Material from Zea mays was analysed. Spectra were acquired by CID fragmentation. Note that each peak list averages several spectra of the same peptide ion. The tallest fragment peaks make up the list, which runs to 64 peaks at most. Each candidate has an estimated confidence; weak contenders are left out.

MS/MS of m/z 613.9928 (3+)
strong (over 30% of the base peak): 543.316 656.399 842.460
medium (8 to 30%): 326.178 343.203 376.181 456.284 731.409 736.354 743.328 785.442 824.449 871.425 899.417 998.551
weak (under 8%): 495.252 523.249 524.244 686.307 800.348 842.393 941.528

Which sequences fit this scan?
FVEFYGVGVGELSLPAR (prob. 0.99)

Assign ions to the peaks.
326.178 is y3-NH3, 343.203 is y3, 376.181 is b3, 456.284 is y4, 495.252 is a4, 523.249 is b4, 543.316 is y5, 656.399 is y6, 686.307 is b5, 743.328 is b6, 785.442 is y7, 824.449 is y8-H2O, 842.393 is b7, 842.460 is y8, 871.425 is a8, 899.417 is b8, 941.528 is y9, 998.551 is y10

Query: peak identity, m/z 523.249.
At m/z 523.249: b4, corresponding to the first 4 residues (FVEF), charge 1+.

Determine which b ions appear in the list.
b3, b4, b5, b6, b7 and b8.

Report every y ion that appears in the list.
y3, y4, y5, y6, y7, y8, y9 and y10.